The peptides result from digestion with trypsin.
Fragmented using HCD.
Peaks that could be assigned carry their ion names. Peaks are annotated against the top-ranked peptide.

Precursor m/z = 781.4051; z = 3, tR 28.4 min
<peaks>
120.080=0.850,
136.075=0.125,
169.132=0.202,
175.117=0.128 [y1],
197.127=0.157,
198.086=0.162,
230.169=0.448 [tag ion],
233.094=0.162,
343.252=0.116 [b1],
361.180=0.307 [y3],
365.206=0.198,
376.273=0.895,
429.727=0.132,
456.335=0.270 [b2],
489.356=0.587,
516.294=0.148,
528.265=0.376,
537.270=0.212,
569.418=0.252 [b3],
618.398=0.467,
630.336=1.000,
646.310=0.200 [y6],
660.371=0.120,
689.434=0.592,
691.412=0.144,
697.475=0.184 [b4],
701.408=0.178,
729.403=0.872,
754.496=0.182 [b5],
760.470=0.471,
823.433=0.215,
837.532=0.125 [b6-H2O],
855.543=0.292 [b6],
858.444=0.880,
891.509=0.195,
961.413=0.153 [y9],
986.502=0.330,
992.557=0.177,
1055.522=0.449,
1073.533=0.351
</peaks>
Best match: [+229.1629]-ILLQGTPVAQMAEDAVDGER [near certain]
Calculated monoisotopic mass: 2341.2151 Da
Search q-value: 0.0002
Observed mass: 2341.193 Da